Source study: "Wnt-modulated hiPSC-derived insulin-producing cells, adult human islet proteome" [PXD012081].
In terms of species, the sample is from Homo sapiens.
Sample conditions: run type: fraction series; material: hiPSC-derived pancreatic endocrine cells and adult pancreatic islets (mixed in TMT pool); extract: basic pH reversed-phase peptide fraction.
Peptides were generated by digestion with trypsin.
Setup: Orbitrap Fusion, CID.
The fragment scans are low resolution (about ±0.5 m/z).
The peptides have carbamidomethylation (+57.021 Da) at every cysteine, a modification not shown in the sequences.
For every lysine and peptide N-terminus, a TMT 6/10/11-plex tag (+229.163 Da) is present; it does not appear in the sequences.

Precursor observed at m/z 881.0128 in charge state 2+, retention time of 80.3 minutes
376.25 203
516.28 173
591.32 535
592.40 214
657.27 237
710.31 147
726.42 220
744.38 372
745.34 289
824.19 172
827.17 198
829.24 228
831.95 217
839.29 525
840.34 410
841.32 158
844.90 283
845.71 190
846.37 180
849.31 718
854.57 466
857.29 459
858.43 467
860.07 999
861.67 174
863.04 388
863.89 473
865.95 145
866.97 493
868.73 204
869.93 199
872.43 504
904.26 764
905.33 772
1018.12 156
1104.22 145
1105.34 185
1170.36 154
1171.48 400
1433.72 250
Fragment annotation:
- 376.25: y(1)
- 516.28: a(4)
- 591.32: y(3)
- 592.40: y(3) M+1
- 657.27: b(5)
- 726.42: b(6)-H2O
- 744.38: b(6)
- 857.29: b(7)
- 904.26: y(6)
- 1170.36: b(10)
What it could be:
1. VSAGLSIPTDSQK, 90%
Formula: C71[13C]8H135N17[15N]2O25 | Bonds covered: 5 of 12 | From protein: Ectopic P granules protein 5 homolog (EPG5, Q9HCE0) | Location: 2193-2205 | Precursor neutral mass: 1760.011 Da | Residues whose order the peaks leave open: V1-L5, P8-D10, S11-Q12